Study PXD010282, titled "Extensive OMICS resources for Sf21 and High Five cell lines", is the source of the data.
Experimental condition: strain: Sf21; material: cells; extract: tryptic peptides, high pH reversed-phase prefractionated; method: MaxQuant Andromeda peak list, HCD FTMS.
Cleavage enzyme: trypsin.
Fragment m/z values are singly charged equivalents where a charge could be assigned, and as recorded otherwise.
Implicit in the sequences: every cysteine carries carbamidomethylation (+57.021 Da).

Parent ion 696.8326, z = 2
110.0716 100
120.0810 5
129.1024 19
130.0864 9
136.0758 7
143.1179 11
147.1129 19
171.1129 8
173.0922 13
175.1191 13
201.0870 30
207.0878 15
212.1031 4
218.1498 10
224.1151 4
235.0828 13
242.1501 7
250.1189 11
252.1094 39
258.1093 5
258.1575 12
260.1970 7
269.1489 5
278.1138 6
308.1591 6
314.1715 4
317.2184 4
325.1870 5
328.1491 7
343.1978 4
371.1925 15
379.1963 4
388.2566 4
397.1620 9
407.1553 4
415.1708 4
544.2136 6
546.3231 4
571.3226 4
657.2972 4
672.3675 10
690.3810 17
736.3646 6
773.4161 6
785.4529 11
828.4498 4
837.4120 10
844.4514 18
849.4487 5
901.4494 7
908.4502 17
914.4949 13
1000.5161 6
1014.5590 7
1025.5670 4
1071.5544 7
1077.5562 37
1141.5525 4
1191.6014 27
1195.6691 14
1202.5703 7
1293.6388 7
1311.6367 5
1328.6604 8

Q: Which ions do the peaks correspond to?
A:
immonium H: 110.0716
immonium Y: 136.0758
y1: 175.1191
a2: 224.1151
b2-NH3: 235.0828
b2: 252.1094
y2-CH4SO: 258.1575
internal IAE: 314.1715
b3-H2O: 397.1620
internal NYE: 407.1553
b3: 415.1708
b4: 544.2136
y5-CH4SO: 571.3226
b5: 657.2972
y6-CH4SO: 672.3675
y6: 736.3646
y7-CH4SO: 785.4529
y7: 849.4487
y8-CH4SO: 914.4949
y9-CH4SO: 1077.5562
y9: 1141.5525
y10-CH4SO: 1191.6014

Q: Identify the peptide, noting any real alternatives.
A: {"HNYELTIAEM(ox)R": "99%"}

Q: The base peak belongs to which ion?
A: Identity of m/z 110.0716: immonium H - the immonium ion of histidine.

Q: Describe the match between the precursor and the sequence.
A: Error +0.2 ppm vs. calculated m/z 696.8325.

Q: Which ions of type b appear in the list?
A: b2, b3, b4 and b5.

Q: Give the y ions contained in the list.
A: y1, y6, y7 and y9.